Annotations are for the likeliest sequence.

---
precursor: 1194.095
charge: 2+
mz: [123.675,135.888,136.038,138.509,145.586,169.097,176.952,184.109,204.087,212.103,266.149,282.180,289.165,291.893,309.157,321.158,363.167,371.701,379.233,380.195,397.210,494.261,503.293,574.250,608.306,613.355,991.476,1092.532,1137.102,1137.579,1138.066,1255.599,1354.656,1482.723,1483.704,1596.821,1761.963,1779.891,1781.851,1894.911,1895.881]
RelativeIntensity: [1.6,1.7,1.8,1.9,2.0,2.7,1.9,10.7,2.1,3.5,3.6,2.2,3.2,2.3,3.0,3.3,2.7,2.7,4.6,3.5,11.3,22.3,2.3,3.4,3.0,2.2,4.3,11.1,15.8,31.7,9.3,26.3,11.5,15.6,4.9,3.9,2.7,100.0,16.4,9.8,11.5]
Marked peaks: y3+ (289.165); y10+ (991.476); y11+ (1092.532); y12+ (1255.599); y13+ (1354.656); y14+ (1482.723); y17+ (1779.891); y18+ (1894.911); b2+ (212.103); b3+ (309.157); b4+ (380.195); b6+ (608.306); b4-NH3+ (363.167); a2+ (184.109); internal PA (169.097); internal PPA (266.149); internal PAL (282.180); internal PPAL (379.233); internal PALD (397.210); internal PPALD (494.261)
Ranked matches:
* NPPALDPSLQVYTQGSSLTEGGR [0.99]
Chemical formula: C102H163N29O37 | Monoisotopic mass: 2386.1765 Da | Share of listed intensity explained: 67% | Bonds covered: 11 of 22 | Protein: Eukaryotic translation initiation factor 5 (LOC113495776, A0A7E5VQ98) | Residues: 145-167 | Taxon: Trichoplusia ni

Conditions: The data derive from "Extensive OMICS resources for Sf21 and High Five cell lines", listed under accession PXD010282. The study's record names Spodoptera frugiperda and Trichoplusia ni. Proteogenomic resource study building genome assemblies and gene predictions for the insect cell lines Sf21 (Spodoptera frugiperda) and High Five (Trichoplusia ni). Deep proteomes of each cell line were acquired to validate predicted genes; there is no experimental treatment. Recorded for this sample: strain: High Five; material: cells; extract: tryptic peptides, high pH reversed-phase prefractionated; method: MaxQuant Andromeda peak list, HCD FTMS. The enzyme used for digestion was trypsin. The software merged each recognised isotope cluster into one peak at charge 1.